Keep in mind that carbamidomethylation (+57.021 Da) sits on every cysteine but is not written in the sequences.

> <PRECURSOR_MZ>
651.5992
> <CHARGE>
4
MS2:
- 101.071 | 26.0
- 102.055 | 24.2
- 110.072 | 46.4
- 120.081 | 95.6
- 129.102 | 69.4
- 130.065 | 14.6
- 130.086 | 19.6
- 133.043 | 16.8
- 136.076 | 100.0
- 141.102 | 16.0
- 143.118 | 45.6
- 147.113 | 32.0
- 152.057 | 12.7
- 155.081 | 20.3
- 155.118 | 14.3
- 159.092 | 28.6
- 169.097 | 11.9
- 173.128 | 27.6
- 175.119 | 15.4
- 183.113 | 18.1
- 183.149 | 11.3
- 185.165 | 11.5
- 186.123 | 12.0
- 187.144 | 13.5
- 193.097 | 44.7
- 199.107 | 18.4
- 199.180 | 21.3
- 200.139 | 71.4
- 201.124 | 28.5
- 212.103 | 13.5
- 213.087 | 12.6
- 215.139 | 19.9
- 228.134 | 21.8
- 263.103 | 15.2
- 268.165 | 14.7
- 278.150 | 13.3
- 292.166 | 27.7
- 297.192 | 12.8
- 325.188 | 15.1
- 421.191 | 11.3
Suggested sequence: TVPTLHPQCQFRAATHGGIVITAK 0.45
Ions assigned:
ion	m/z
immonium F	120.08
y2-H2O	200.14
y1-H2O	129.10
immonium H	110.07
y1	147.11
b2	201.12
a2	173.13
immonium Q	101.07
int(GGI)	228.13
y1-NH3	130.09
b2-H2O	183.11
immonium C(cam)	133.04
b6++	325.19

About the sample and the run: Organism: Mus musculus. Experimental condition: strain: NOD; material: pancreatic islets. Protease for the digest: trypsin. The experiment used timsTOF as its mass spectrometer. Charge deconvolution was applied to those fragments whose charge was readable.